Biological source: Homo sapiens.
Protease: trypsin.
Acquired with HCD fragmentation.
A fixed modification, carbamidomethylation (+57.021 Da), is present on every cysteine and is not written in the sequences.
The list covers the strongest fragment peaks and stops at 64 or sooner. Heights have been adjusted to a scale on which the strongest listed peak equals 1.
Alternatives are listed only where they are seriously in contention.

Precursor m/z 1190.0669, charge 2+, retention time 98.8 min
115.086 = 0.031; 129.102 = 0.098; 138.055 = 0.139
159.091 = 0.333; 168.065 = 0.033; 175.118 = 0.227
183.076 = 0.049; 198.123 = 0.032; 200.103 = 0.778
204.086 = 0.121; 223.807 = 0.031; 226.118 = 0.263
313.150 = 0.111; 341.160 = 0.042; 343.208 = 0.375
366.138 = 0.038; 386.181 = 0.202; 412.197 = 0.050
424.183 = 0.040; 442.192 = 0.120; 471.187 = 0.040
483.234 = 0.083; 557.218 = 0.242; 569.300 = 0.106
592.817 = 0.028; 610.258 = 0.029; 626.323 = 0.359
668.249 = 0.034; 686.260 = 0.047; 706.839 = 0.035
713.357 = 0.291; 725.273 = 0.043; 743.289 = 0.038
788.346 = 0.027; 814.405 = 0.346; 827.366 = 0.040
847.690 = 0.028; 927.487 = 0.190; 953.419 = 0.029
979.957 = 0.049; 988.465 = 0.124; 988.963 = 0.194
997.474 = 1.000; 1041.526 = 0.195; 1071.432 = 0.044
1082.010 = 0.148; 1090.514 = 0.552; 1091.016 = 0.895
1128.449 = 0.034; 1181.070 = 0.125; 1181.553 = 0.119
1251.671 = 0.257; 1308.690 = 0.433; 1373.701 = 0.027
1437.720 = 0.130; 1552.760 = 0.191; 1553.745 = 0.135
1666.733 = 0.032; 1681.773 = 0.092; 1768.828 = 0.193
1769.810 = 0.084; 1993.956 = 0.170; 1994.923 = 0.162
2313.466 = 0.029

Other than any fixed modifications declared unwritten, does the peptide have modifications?
No modification to report.

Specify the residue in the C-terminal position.
Arginine, i.e. R.

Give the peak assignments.
159.091 [imm(W)]; 175.118 [y_1]; 183.076 [b_2-NH3]; 198.123 [int. PQ-CO]; 200.103 [b_2]; 226.118 [int. PQ]; 313.150 [int. PQS]; 343.208 [y_3]; 386.181 [b_3]; 412.197 [int. QWP]; 442.192 [int. PQSE]; 483.234 [b_4]; 557.218 [int. PQSED]; 569.300 [y_5]; 626.323 [y_6]; 686.260 [int. PQSEDE]; 713.357 [y_7]; 814.405 [y_8]; 827.366 [b_7]; 927.487 [y_9]; 988.465 [y_19-H2O²⁺]; 988.963 [y_19-NH3²⁺]; 997.474 [y_19²⁺]; 1041.526 [y_10]; 1071.432 [b_9]; 1082.010 [y_20-NH3²⁺]; 1090.514 [y_20²⁺]; 1091.016 [y_20²⁺+i]; 1128.449 [b_10]; 1181.553 [prec-NH3²⁺]; 1251.671 [y_12]; 1308.690 [y_13]; 1437.720 [y_14]; 1552.760 [y_15]; 1768.828 [y_17]; 1993.956 [y_19]

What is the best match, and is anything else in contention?
AQWPQSEDEGPLNLTSGPEPAR
Certainty: secure
Lower-ranked matches: none close

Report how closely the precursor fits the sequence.
theoretical_mz=1190.0642; error=+2.3 ppm.